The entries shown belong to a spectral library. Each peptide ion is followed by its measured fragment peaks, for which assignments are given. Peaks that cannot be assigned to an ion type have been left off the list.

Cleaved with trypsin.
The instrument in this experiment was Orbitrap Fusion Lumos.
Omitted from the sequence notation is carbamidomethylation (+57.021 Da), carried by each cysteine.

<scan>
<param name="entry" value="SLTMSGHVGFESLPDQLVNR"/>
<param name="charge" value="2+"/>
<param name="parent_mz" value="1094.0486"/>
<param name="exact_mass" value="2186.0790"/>
<mzs>1374.696 1473.761 629.370 2187.078 686.329 841.454 714.321 1041.563 813.393 1170.597 302.172 110.071 175.118 1317.684 785.398 201.123 388.232 282.118 954.543 1146.524 209.139 173.128 341.145 1017.476 1085.525 870.414 696.316 824.433 805.905 195.087 795.393 284.161 454.231 553.296 289.161 834.422 272.134 237.134</mzs>
<intensities>1.000 0.460 0.451 0.367 0.346 0.338 0.333 0.217 0.201 0.137 0.119 0.111 0.110 0.105 0.094 0.072 0.068 0.067 0.061 0.060 0.059 0.059 0.058 0.057 0.054 0.052 0.050 0.049 0.049 0.047 0.046 0.045 0.044 0.042 0.041 0.039 0.038 0.028</intensities>
<label>"y12" "y13" "y5" "precursor" "a7" "y7" "b7" "y9" "b8" "y10" "b3" "imm. H" "y1" "y11" "a8" "b2" "y3" "internal SGH" "y8" "b11" "internal HV-CO" "a2" "internal PDQ" "b10" "precursor-NH3^2" "b9" "b7-H2O" "y7-NH3" "y14^2" "internal GH" "b8-H2O" "b3-H2O" "internal LPDQ" "internal PDQLV" "y2" "y15^2" "y2-NH3" "internal HV"</label>
</scan>
Confidence: 99%

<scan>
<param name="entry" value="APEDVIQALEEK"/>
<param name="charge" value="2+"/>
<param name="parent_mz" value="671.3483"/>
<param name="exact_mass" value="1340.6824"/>
<mzs>830.460 1270.648 1044.555 1173.595 342.130 141.102 717.377 589.318 169.097 929.534 413.168 227.102 441.196 700.354 276.155 199.107 518.280 258.145 298.138 405.197 1252.640 1155.590 313.185 147.113 753.378 129.102 102.054 699.370 213.159</mzs>
<intensities>1.000 0.899 0.850 0.794 0.714 0.515 0.494 0.468 0.378 0.372 0.316 0.308 0.306 0.269 0.252 0.236 0.224 0.189 0.168 0.156 0.144 0.141 0.128 0.127 0.112 0.111 0.098 0.087 0.085</intensities>
<label>"y7" "y11" "y9" "y10" "internal PED" "a2" "y6" "y5" "b2" "y8" "b4" "internal PE" "internal PEDV" "y6-NH3" "y2" "internal PE-CO" "y4" "y2-H2O" "b3" "y3" "y11-H2O" "y10-H2O" "internal IQA" "y1" "b7" "y1-H2O" "imm. E" "y6-H2O" "internal VI"</label>
</scan>
Confidence: 99%